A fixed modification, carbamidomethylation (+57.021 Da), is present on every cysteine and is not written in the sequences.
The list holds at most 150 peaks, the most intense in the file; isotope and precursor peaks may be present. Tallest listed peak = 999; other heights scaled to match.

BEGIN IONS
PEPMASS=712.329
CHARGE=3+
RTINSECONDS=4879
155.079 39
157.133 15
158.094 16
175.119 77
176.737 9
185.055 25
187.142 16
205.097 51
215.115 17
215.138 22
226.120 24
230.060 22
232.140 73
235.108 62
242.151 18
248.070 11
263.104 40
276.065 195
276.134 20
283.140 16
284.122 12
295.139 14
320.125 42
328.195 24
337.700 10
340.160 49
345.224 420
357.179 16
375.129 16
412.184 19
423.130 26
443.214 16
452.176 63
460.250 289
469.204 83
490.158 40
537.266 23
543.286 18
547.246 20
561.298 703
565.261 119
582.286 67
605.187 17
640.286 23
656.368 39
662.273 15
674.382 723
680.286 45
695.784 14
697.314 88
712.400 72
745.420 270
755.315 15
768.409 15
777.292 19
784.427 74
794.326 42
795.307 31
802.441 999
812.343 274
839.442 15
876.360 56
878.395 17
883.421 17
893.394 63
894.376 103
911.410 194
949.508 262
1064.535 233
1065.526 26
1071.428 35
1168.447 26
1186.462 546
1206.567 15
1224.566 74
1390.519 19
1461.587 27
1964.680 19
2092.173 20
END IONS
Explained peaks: 155.079 (b2); 158.094 (y1-NH3); 175.119 (y1); 187.142 (int. LT-CO); 205.097 (int. FG); 215.115 (y2-NH3); 215.138 (int. LT); 226.120 (b3); 232.140 (y2); 235.108 (int. DF-CO); 242.151 (int. GAL); 248.070 (int. CD-CO); 263.104 (int. DF); 276.065 (int. CD); 276.134 (int. FGA); 283.140 (int. PAN); 320.125 (int. DFG); 328.195 (y3-NH3); 340.160 (b4); 345.224 (y3); 357.179 (int. NEL); 375.129 (int. DVC); 412.184 (int. PANE); 423.130 (int. CDF); 443.214 (int. LDDV); 452.176 (b5-NH3); 460.250 (y4); 469.204 (b5); 490.158 (int. DDVC); 543.286 (y5-H2O); 561.298 (y5); 565.261 (b6-NH3); 582.286 (b6); 656.368 (y6-H2O); 674.382 (y6); 680.286 (b7-NH3); 697.314 (b7); 745.420 (y7); 784.427 (y8-H2O); 794.326 (b8-H2O); 795.307 (b8-NH3); 802.441 (y8); 812.343 (b8); 893.394 (b9-H2O); 894.376 (b9-NH3); 911.410 (b9); 949.508 (y9); 1064.535 (y10); 1071.428 (b10); 1168.447 (b11-H2O); 1186.462 (b11); 1206.567 (y11-H2O); 1224.566 (y11); 1461.587 (b14)
Top hit: GPANELDDVCDFGALTDLGR - very strong
Modified residues: only the fixed ones
Formula: C89H139N25O34S
Calculated mass: 2133.9637 Da
Bonds covered: 18 of 19
Species: Sordaria macrospora
Order not shown by the fragments: G1-P2

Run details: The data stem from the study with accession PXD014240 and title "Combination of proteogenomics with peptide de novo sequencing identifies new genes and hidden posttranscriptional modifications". This sample is of Sordaria macrospora origin. The sample: strain: R19027 (wild type); genotype: wild type; genome: PRJNA391581; material: mycelium; time: 7 days; medium: BMM liquid medium; method: trypsin digestion, pH 8. Proteolysis was carried out with trypsin.